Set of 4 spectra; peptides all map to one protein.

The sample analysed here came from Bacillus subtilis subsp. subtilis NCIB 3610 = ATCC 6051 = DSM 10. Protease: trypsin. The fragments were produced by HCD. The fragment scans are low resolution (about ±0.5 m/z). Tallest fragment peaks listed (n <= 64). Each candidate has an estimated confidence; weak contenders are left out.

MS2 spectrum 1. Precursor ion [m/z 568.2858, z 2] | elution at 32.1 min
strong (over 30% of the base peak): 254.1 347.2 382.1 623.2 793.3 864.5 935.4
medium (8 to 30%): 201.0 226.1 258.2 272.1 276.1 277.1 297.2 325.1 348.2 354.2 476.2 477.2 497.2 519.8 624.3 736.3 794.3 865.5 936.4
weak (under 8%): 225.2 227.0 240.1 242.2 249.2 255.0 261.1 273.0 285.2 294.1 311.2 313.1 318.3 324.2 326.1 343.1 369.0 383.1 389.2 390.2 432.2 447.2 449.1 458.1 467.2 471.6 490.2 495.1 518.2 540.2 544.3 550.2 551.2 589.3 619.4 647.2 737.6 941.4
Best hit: EAAAGIFEAEK, near certain
Marked peaks: y7 at 793.3, y5 at 623.2, y8 at 864.5, b5-H2O at 382.1, y3 at 347.2, b3-H2O at 254.1, y9 at 935.4, b4-H2O at 325.1, y7 M+1 at 794.3, b2 at 201.0, y4 at 476.2, b3 at 272.1, y6 at 736.3, y5 M+1 at 624.3, y2 at 276.1, y2-H2O at 258.2, y9 M+1 at 936.4, y8 M+1 at 865.5, y4-H2O at 458.1, b5-H2O M+1 at 383.1, b4 at 343.1

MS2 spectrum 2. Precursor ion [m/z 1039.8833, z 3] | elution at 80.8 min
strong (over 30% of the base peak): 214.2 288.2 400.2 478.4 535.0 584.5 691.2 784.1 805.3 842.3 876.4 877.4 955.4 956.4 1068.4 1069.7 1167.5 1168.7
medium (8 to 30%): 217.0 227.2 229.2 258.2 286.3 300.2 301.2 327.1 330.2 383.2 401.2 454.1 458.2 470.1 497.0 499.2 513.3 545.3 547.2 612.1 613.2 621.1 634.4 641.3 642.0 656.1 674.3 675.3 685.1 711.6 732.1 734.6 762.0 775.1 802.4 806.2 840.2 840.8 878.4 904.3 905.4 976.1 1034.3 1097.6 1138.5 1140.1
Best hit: AIDREQEILVNVADIVSNVYAMESAVLR, near certain
Marked peaks: b10 at 1167.5, b8 at 955.4, b9 at 1068.4, b9(2+) at 535.0, b10(2+) at 584.5, y8 at 876.4, b7 at 842.3, y2 at 288.2, y7 at 805.3, b8 M+1 at 956.4, b8(2+) at 478.4, b14(2+) at 784.1, y5 at 545.3, b11(2+) at 641.3, y10 at 1138.5, y18(2+) at 976.1, y6 at 674.3, y7 M+1 at 806.2, b15(2+) at 840.8, y4 at 458.2

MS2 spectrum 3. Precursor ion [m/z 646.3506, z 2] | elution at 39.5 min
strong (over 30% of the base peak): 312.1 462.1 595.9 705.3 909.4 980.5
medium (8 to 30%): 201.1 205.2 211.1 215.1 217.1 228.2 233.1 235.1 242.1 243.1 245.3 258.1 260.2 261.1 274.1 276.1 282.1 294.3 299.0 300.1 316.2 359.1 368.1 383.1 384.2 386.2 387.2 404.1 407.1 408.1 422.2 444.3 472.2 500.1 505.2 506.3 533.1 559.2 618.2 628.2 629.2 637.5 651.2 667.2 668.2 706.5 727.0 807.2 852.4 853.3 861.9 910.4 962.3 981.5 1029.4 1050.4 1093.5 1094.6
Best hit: TPIAGFSLTQEK, near certain
Marked peaks: y9 at 980.5, y8 at 909.4, b3 at 312.1, y11(2+) at 595.9, y6 at 705.3, y10 at 1093.5, y9 M+1 at 981.5, y4 at 505.2, b4 at 383.1, y8 M+1 at 910.4, prec-H2O(2+) at 637.5, y7 at 852.4, y2-H2O at 258.1, y10 M+1 at 1094.6, y3 at 404.1, y5 at 618.2, y4 M+1 at 506.3, y3-H2O at 386.2, y2 at 276.1, y7 M+1 at 853.3, b5-H2O at 422.2, y6 M+1 at 706.5

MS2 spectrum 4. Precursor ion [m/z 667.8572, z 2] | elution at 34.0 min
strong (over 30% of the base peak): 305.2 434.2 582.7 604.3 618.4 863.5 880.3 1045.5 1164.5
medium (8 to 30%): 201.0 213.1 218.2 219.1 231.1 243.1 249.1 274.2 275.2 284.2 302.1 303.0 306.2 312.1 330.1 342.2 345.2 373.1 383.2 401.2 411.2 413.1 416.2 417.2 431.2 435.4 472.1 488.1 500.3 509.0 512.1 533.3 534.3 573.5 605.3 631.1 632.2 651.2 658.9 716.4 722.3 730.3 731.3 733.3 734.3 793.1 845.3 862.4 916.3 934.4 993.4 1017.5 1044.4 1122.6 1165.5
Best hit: VIELSAAYANQR, near certain
Marked peaks: y8 at 880.3, y11(2+) at 618.4, b2 at 213.1, b3 at 342.2, y10 at 1122.6, prec-H2O(2+) at 658.9, y8-H2O at 862.4, y6 at 722.3, y5 at 651.2, y9 at 993.4, y4 at 488.1

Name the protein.
Probable acyl-CoA dehydrogenase (fadE, O32176).

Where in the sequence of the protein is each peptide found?
VIELSAAYANQR (280-291), TPIAGFSLTQEK (296-307), AIDREQEILVNVADIVSNVYAMESAVLR (482-509), EAAAGIFEAEK (581-591).

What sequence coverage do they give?
The peptides include 63 of the 594 residues of the protein (11%).